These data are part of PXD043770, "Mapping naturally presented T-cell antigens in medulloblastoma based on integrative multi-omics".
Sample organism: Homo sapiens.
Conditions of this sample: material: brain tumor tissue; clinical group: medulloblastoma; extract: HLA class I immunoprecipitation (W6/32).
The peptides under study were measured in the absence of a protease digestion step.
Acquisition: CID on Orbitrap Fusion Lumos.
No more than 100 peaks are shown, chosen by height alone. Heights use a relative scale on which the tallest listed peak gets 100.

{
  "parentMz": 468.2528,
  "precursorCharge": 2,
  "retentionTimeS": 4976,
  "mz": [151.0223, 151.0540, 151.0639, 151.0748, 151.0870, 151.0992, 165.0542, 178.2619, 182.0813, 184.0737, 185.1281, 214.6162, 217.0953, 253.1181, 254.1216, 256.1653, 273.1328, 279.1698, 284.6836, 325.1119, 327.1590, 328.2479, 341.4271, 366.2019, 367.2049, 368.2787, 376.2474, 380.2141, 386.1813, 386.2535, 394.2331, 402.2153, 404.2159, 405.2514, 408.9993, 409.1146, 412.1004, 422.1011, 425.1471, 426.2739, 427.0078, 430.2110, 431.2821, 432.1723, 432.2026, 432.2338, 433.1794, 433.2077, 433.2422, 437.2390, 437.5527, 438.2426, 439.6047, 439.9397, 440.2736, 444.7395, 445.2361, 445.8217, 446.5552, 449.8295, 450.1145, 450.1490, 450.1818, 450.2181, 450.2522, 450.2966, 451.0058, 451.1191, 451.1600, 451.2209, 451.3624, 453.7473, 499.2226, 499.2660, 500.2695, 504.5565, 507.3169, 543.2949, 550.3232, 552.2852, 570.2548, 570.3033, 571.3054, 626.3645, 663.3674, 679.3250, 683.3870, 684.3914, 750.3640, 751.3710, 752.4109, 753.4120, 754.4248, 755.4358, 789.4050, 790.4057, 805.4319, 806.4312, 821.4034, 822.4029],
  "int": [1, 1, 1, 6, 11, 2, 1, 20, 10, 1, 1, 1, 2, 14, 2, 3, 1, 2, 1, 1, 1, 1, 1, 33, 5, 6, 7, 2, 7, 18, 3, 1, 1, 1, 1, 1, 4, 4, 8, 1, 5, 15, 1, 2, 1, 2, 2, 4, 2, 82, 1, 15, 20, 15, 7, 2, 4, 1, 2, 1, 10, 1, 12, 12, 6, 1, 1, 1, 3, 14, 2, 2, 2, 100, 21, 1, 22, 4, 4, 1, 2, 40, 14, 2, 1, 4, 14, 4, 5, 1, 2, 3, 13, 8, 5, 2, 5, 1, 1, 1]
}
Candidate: GAWALALAY
P(correct): 99%
Next best: nothing close
Calculated monoisotopic mass: 934.4913 Da
Matched intensity: 53%
Bonds covered: 5 of 8
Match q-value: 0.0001
Protein's organism: Homo sapiens
Neutral mass: 934.491 Da
Residues whose order the peaks leave open: G1-A4
Matched peaks:
y1 182.0813
y2 253.1181
y3 366.2019
y4 437.2390
y5 550.3232
b4 386.1813
b5 499.2660
b6 570.3033
b7 683.3870
b8 754.4248
AL internal 185.1281
ALA internal 256.1653
y2 iso1 254.1216
y3 iso1 367.2049
y4 iso1 438.2426
b5 iso1 500.2695
b6 iso1 571.3054
b7 iso1 684.3914